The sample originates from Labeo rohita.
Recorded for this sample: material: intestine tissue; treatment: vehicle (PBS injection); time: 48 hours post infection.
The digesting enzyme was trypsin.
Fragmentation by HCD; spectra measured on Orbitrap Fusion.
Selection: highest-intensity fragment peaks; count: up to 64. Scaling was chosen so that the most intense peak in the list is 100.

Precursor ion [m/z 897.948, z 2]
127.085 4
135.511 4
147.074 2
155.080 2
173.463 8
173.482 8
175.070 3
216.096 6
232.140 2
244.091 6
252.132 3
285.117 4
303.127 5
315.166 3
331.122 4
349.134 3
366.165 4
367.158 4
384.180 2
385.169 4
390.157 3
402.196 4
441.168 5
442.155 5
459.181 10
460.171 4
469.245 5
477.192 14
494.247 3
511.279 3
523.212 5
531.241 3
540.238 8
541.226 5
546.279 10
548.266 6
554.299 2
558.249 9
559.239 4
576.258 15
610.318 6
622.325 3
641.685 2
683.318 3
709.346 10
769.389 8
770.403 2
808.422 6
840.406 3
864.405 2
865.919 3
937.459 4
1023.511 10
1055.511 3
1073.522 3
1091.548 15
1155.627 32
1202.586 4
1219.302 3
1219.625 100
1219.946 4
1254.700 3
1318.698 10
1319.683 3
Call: SSSSQVPVSQVSQM(+15.99)SIK [99%]
Monoisotopic mass: 1793.8829 Da; Share of listed intensity explained: 64%; Bond coverage: 8 of 16; Species: Labeo rohita; Measured neutral mass: 1793.881 Da
Annotation:
a2 147.074
b2 175.070
int(SQ) 216.096
b3-18 244.091
int(SSQ-18) 285.117
int(SSQ) 303.127
int(SQV) 315.166
b4-18 331.122
b4 349.134
int(SSSQ) 390.157
int(SSQV) 402.196
b5-18 459.181
b5-17 460.171
b5 477.192
a6 548.266
b6-18 558.249
b6-17 559.239
b6 576.258
y11^2 610.318
y5 622.325
y6 709.346
y7 808.422
y9 1023.511
y11-64 1155.627
y11-17 1202.586
y11 1219.625
y12-64 1254.700
y12 1318.698